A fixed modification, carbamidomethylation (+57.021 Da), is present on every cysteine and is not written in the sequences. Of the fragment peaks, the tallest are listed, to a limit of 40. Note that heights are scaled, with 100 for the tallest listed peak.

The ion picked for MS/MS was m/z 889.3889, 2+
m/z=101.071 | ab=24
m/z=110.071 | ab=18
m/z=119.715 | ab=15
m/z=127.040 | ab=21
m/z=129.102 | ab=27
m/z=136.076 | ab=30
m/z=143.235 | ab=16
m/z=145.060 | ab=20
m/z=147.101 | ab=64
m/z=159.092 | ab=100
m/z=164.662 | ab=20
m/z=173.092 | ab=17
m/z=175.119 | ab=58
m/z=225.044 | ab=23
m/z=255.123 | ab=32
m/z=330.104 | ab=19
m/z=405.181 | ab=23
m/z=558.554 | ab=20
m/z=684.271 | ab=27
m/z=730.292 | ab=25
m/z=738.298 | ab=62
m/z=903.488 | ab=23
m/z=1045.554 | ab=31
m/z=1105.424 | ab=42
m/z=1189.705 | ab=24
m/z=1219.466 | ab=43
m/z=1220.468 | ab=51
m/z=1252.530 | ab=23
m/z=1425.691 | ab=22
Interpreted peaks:
136.076 imm Y
159.092 imm W
173.092 b2
175.119 y1
684.271 y5
1105.424 y9
1219.466 y10
1220.468 y10+i
Best candidate: ATWSLNGNSYAYCDR
How sure: 0.90
Chemical formula: C76H108N22O26S
Theoretical neutral mass: 1776.7526 Da
Explained intensity: 40%
Bonds covered: 5 of 14
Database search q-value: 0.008
Observed mass: 1776.763 Da
Residues whose order the peaks leave open: A1-T2, W3-L5, G7-Y10, A11-D14

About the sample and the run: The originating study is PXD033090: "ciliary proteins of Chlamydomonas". Biological source: Chlamydomonas reinhardtii. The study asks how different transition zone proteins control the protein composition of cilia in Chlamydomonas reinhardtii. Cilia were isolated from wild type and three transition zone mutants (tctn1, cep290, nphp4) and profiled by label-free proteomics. The sample: strain: 21gr (CC-1690, mt+); genotype: wild type; material: cilia. Digestion protease: trypsin. The fragmentation method was HCD, and the measurements were made on Q Exactive HF.